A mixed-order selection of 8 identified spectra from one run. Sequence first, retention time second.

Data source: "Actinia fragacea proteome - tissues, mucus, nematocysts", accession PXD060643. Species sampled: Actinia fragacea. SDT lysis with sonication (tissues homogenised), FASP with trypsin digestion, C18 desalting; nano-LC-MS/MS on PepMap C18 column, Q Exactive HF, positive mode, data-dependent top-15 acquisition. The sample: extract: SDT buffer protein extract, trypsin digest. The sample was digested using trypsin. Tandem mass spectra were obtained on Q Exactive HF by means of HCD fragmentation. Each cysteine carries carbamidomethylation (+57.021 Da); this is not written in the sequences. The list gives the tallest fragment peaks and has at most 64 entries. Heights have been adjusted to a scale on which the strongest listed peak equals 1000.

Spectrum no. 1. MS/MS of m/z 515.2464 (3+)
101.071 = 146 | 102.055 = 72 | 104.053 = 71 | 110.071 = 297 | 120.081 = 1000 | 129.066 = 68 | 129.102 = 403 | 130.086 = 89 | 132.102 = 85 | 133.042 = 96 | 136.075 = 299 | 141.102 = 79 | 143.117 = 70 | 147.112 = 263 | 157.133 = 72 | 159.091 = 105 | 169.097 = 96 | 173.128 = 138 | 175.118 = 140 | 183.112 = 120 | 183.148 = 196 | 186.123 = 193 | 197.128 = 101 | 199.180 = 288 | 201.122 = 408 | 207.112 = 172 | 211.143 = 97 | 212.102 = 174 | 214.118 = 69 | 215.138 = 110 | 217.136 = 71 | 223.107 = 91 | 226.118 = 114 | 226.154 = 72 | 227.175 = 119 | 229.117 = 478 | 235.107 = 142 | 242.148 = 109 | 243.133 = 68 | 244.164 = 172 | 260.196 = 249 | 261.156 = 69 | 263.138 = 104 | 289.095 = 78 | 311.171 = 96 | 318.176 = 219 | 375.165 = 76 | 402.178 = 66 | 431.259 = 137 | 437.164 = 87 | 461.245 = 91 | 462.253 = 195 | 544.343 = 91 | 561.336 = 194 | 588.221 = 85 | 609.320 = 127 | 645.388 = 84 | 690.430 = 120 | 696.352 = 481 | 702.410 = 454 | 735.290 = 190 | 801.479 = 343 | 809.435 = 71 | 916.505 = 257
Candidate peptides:
1. DKDGDGFISFSDLK - 0.99
Identified fragments:
120.081,imm. F
129.102,y1-H2O
130.086,y1-NH3
147.112,y1
226.118,b2-H2O
260.196,y2
437.164,int. SFSD
462.253,y4
588.221,b6
609.320,y5
696.352,y6
735.290,b7
809.435,y7
RT (min): 53.8

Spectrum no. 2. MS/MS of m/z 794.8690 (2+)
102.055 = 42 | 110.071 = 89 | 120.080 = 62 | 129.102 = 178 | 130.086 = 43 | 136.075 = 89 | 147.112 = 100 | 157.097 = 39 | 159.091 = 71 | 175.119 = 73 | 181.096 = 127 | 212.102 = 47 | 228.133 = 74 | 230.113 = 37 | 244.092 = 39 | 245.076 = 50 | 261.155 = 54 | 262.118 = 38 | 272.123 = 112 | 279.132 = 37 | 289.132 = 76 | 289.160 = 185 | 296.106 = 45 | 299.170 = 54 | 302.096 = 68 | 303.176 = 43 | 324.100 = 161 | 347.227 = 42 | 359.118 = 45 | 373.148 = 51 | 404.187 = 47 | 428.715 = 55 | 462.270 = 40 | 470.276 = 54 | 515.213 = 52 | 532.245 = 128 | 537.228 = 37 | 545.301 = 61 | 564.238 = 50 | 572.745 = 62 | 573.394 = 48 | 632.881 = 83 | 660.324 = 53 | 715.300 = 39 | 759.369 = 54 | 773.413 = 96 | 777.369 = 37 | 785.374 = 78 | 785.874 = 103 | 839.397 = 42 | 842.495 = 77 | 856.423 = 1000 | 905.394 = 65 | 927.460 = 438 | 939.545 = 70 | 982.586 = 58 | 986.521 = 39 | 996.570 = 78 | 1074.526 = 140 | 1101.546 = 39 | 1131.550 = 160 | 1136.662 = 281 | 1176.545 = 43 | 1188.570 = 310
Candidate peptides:
1. VGDEGGFAPNIQDNR - 0.99
Identified fragments:
102.055,imm. E
120.080,imm. F
129.102,a2
157.097,b2
175.119,y1
212.102,int. PN
228.133,int. NI
244.092,int. QD
245.076,int. DE
262.118,int. GGF
272.123,b3
289.160,y2
302.096,int. GDE
359.118,int. GDEG
404.187,y3
428.715,y7++
515.213,b6
532.245,y4
715.300,b8-H2O
759.369,y6
839.397,y7-NH3
856.423,y7
927.460,y8
1074.526,y9
1131.550,y10
1188.570,y11
RT (min): 35.6

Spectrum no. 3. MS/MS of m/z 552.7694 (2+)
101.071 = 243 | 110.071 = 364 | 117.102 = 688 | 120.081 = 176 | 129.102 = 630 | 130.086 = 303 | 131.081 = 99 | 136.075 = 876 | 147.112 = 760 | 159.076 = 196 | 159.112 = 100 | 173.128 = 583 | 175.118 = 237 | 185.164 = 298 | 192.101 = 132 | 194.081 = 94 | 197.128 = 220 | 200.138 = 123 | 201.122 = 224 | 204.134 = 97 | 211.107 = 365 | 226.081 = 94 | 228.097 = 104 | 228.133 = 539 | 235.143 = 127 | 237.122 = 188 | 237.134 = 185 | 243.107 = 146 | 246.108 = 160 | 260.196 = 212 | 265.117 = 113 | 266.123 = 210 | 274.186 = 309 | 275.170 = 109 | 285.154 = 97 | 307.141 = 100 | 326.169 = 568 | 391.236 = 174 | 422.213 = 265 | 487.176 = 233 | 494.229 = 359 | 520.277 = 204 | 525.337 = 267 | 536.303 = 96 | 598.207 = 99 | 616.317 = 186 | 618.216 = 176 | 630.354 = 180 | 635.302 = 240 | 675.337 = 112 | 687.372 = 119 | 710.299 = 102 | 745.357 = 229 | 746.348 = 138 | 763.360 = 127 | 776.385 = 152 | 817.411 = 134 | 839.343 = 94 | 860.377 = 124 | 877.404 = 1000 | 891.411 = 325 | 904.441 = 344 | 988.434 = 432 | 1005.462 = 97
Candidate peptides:
1. VQNQDEMLK - 0.99
Identified fragments:
101.071,imm. Q
129.102,y1-H2O
130.086,y1-NH3
147.112,y1
200.138,a2
211.107,b2-NH3
228.133,b2
260.196,y2
391.236,y3
487.176,int. NQDE
494.229,y8-H2O++
520.277,y4
635.302,y5
745.357,y6-H2O
763.360,y6
860.377,y7-NH3
877.404,y7
988.434,y8-NH3
1005.462,y8
RT (min): 15.2

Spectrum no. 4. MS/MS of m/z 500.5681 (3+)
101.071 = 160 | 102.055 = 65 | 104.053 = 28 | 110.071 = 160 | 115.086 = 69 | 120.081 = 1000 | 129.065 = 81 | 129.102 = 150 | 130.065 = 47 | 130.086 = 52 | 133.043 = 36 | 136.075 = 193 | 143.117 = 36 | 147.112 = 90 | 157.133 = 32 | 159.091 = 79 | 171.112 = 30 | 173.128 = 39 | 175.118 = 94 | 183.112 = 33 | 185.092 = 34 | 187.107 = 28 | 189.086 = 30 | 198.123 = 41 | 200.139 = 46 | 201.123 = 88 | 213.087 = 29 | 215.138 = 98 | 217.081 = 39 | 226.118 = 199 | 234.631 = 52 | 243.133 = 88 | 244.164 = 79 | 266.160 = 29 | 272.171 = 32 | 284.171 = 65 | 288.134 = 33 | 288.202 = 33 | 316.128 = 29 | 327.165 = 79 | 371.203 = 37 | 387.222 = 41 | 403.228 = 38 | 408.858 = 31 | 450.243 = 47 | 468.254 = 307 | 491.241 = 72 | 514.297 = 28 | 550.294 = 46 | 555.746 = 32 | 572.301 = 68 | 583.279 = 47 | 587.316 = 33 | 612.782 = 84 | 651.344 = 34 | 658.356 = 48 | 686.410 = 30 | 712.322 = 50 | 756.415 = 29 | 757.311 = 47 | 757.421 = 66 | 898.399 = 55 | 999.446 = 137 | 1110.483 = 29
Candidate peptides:
1. GAFPQTWEDPSHK - 0.99
Identified fragments:
101.071,a2
102.055,imm. E
110.071,imm. H
120.081,imm. F
129.065,b2
129.102,y1-H2O
130.086,y1-NH3
147.112,y1
159.091,imm. W
185.092,int. PS
213.087,int. DP
226.118,y4-NH3++
234.631,y4++
266.160,y2-H2O
284.171,y2
288.134,int. TW
316.128,int. WE
327.165,int. PQT
371.203,y3
408.858,y10+++
450.243,y4-H2O
468.254,y4
555.746,y9-NH3++
583.279,y5
612.782,y10++
712.322,y6
757.311,int. PQTWED
898.399,y7
999.446,y8
1110.483,y9-NH3
RT (min): 33.2

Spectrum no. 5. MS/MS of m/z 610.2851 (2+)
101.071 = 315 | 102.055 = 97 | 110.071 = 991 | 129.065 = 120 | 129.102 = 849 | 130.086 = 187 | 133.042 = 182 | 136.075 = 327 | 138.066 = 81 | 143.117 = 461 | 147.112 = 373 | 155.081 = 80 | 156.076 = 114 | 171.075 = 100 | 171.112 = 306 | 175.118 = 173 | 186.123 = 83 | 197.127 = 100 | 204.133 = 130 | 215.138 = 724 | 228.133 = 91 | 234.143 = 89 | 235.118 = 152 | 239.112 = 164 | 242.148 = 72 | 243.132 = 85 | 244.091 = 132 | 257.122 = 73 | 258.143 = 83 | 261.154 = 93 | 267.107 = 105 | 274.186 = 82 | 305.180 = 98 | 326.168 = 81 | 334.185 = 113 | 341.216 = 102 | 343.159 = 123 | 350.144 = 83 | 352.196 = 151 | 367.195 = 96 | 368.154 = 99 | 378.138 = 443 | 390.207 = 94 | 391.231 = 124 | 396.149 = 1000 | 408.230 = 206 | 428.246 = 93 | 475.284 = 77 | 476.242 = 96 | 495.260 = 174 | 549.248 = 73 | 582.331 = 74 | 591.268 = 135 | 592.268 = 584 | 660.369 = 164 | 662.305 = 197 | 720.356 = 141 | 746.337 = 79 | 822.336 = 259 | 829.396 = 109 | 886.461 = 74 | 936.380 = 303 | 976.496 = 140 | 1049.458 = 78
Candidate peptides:
1. AVINCADNTGGK - 0.90
Identified fragments:
129.102,y1-H2O
130.086,y1-NH3
133.042,imm. C(cam)
143.117,a2
147.112,y1
171.112,b2
186.123,y2-H2O
204.133,y2
261.154,y3
476.242,y5
591.268,y6
662.305,y7
822.336,y8
936.380,y9
1049.458,y10
RT (min): 13.8

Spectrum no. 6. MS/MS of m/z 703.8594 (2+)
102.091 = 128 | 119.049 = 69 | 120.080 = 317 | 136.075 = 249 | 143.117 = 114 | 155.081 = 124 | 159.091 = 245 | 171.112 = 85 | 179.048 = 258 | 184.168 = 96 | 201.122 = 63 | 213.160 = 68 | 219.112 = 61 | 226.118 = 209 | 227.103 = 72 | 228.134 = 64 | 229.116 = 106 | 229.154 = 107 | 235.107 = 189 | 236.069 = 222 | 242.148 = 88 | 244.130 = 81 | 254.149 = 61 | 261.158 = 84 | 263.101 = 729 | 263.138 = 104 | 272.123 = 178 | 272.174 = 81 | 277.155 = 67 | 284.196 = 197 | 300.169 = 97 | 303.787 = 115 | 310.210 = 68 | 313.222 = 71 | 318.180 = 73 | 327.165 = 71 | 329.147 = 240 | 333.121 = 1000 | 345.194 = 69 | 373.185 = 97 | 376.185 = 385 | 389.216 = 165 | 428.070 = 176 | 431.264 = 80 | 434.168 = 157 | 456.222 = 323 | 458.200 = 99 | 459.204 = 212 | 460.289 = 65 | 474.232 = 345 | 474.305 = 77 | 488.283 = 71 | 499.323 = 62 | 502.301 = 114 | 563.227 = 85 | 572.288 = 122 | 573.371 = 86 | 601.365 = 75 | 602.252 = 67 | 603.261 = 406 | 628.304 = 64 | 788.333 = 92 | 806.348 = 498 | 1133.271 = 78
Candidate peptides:
1. GILFAVPGAFTPGC - 0.99
Identified fragments:
120.080,imm. F
143.117,a2
171.112,b2
179.048,y1
226.118,int. PGA
236.069,y2
254.149,int. VPG
284.196,b3
318.180,int. FAV
333.121,y3
373.185,int. PGAF
431.264,b4
434.168,y4
474.232,int. PGAFT
474.305,a5
502.301,b5
563.227,y5-H2O
573.371,a6
601.365,b6
788.333,y8-H2O
806.348,y8
RT (min): 76.4

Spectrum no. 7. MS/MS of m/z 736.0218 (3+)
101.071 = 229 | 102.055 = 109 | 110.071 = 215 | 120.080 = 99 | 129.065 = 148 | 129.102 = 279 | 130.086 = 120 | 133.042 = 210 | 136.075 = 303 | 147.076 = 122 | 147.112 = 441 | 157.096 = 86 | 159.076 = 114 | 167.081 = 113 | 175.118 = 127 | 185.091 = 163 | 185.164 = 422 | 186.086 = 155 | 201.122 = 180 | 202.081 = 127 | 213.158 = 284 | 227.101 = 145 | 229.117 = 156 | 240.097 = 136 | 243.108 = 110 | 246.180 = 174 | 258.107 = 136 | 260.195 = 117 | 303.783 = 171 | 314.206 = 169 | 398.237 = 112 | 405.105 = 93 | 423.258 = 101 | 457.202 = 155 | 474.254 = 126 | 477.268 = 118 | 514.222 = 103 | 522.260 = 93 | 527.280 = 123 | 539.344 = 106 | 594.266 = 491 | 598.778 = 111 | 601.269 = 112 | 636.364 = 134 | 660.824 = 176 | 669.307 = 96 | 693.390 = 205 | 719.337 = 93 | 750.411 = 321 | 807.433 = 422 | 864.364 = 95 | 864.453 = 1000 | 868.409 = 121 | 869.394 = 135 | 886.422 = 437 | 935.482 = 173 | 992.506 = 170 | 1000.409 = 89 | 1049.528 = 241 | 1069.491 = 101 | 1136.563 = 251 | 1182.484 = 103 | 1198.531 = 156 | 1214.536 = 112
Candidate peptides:
1. LVGQEGSSNPTSGGAGGGGGSFVVK - 0.90
Identified fragments:
101.071,imm. Q
102.055,imm. E
120.080,imm. F
129.102,y1-H2O
130.086,y1-NH3
147.112,y1
185.164,a2
186.086,int. GGA
202.081,int. SGG
213.158,b2
243.108,int. GGAG
246.180,y2
398.237,b4
527.280,b5
636.364,y6
693.390,y7
750.411,y8
807.433,y9
864.453,y10
935.482,y11
992.506,y12
1049.528,y13
1136.563,y14
RT (min): 34.4

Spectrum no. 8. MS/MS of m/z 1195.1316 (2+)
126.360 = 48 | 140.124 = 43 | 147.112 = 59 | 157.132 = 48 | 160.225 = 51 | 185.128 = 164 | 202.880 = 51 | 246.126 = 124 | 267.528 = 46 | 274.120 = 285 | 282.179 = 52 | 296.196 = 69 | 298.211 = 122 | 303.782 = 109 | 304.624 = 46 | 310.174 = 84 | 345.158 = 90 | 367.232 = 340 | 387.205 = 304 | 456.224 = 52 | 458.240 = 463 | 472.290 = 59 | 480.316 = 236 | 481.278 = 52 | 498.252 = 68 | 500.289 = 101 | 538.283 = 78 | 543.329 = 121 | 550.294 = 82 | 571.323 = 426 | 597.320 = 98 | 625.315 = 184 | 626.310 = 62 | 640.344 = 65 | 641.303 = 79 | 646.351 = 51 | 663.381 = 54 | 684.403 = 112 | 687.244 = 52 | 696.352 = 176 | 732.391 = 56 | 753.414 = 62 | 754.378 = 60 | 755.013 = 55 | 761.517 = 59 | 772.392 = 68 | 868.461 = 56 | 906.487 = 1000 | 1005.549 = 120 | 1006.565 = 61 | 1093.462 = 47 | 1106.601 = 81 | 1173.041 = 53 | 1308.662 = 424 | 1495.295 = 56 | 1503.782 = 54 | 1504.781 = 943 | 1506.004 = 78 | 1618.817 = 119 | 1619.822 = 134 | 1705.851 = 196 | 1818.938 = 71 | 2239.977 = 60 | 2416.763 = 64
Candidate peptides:
1. AIICIISNPVN[+0.9840]STVPIASEVYK - 0.95
Identified fragments:
147.112,y1
157.132,a2
185.128,b2
246.126,int. IC-CO
274.120,int. IC
282.179,int. PIA
298.211,b3
310.174,y2
387.205,int. IIC
458.240,b4
498.252,int. PIASE
500.289,int. IICI
538.283,y4
543.329,a5
571.323,b5
597.320,y11++
625.315,y5
684.403,b6
696.352,y6
868.461,b8-NH3
906.487,y8
1005.549,y9
1106.601,y10
1308.662,y12
1504.781,y14
1618.817,y15
1619.822,y15 M+1
1705.851,y16
1818.938,y17
RT (min): 73.0